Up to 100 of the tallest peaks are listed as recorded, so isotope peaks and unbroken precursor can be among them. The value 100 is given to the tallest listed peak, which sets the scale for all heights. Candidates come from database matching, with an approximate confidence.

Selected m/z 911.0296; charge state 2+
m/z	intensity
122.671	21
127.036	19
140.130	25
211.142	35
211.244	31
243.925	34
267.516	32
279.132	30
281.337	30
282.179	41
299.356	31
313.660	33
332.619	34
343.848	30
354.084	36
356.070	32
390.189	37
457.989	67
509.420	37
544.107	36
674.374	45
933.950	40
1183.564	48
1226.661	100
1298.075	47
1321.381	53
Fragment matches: b2 (211.14) | b3 (282.18) | y6 (674.37) | y11 (1226.66)
Candidate: IPAISLDNPLISALVER
Reliability: 90%
Alternatives: none found
Mods: none | Theoretical neutral mass: 1820.0407 Da | Precursor error: +2.1 ppm | Precursor neutral mass: 1820.045 Da | Order not fixed by the main ion series: I1-P2, I4-L6, D7-I11, S12-R17

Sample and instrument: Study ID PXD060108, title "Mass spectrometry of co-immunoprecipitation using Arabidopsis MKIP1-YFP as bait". The sample was taken from Arabidopsis thaliana. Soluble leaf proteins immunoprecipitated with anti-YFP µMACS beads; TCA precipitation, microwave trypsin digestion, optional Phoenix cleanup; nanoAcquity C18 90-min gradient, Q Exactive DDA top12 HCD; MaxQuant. Sample conditions: strain: Col-0; extract: anti-YFP co-immunoprecipitate. Proteins were proteolysed with trypsin. The mass spectrometer used for acquisition was Q Exactive. Fragments with a clear isotope pattern were recalculated as singly charged ions.